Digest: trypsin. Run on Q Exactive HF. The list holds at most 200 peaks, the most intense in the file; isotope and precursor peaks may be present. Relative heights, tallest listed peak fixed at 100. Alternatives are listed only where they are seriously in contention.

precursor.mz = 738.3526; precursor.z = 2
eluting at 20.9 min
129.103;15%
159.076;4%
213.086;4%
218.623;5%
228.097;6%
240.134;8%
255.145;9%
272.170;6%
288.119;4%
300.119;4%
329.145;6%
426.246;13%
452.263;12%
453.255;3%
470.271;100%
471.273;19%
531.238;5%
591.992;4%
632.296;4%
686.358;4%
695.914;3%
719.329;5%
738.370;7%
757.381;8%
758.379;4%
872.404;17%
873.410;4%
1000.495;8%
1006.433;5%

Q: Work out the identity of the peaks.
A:
  272.170 y2
  470.271 y4
  686.358 y6
  757.381 y7
  872.404 y8
  1000.495 y9
  159.076 b2
  719.329 b7
  1006.433 b10
  255.145 y2-NH3
  452.263 y4-H2O
  228.097 b3-H2O
  329.145 b4-H2O
  213.086 int DP
  288.119 int DAT
  471.273 y4 isotope
  758.379 y7 isotope
  873.410 y8 isotope

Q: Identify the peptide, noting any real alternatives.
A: GTSTEKDATDPTPR
Assignment confidence: almost certain

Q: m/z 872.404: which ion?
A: Peak at m/z 872.404, assigned y8: the last 8 residues (DATDPTPR), charge 1+.

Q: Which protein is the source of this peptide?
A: MFS transporter, putative (NFIA_064420, A1D6D4, Neosartorya fischeri), residues 232 to 245.